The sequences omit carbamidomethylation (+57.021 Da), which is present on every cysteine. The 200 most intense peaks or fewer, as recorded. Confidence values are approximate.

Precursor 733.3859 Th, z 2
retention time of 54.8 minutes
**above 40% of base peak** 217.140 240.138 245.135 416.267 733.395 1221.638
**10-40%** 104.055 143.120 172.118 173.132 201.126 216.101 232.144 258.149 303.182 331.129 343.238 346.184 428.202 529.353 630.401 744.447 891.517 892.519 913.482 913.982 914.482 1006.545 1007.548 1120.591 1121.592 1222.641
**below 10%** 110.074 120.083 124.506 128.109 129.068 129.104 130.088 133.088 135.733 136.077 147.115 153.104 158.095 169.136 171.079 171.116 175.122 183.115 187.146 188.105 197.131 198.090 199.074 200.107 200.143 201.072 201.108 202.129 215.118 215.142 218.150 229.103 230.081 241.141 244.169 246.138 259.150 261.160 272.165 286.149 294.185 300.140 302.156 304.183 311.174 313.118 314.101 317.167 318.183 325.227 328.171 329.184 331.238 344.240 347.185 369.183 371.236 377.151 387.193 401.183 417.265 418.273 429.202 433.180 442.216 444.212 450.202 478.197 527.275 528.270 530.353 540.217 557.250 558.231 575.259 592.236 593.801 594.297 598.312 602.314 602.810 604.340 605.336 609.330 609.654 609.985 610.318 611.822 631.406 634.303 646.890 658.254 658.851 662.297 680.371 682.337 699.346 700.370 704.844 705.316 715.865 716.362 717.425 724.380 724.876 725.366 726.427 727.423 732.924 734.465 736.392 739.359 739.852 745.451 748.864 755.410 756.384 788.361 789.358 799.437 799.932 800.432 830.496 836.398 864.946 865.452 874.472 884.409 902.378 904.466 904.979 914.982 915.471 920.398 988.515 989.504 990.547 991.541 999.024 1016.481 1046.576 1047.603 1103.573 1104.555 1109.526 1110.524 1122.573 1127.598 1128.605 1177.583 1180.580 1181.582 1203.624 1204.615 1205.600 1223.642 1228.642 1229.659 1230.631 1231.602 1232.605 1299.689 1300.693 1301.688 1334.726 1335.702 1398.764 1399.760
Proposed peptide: MLTNDFNTILAGR
ID confidence: 0.99
Modified residues: none | Chemical formula: C63H104N18O20S | Theoretical neutral mass: 1464.7395 Da | Intensity explained: 51% | Bonds covered: 12 of 12 | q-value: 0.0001
Fragment assignments: 104.06 imm. M, 120.08 imm. F, 129.07 internal-AG, 158.10 y1-17, 175.12 y1, 187.15 internal-LT-28, 188.11 internal-TN-28, 197.13 internal-LT-18, 198.09 internal-TN-18, 215.12 y2-17, 215.14 internal-LT, 216.10 internal-TN, 217.14 a2, 230.08 internal-ND, 232.14 y2, 245.14 b2, 246.14 b2 iso1, 303.18 y3, 304.18 y3 iso1, 311.17 internal-LTN-18, 313.12 internal-TND-18, 328.17 b3-18, 329.18 internal-LTN, 331.13 internal-TND, 346.18 b3, 347.19 b3 iso1, 377.15 internal-NDF, 416.27 y4, 442.22 b4-18, 444.21 internal-LTND, 478.20 internal-TNDF, 529.35 y5, 530.35 y5 iso1, 557.25 b5-18, 558.23 b5-17, 575.26 b5, 602.31 y11-18^2, 630.40 y6, 631.41 y6 iso1, 724.38 precursor-18^2, 724.88 precursor-17^2, 727.42 y7-17, 744.45 y7, 745.45 y7 iso1, 891.52 y8, 892.52 y8 iso1, 920.40 b8-17, 1006.55 y9, 1007.55 y9 iso1, 1103.57 y10-17, 1120.59 y10, 1121.59 y10 iso1, 1203.62 y11-18, 1204.62 y11-17, 1221.64 y11, 1222.64 y11 iso1, 1223.64 y11 iso2, 1334.73 y12

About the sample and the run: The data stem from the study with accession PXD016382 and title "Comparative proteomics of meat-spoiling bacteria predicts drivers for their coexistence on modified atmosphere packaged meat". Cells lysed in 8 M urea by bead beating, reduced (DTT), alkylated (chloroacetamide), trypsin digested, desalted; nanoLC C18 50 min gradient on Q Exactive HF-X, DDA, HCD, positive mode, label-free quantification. Conditions of this sample: material: bacterial cells; medium: meat simulation medium; time: exponential growth phase. Enzyme used for proteolysis: trypsin. Instrument used: Q Exactive HF-X. Fragmentation used: HCD.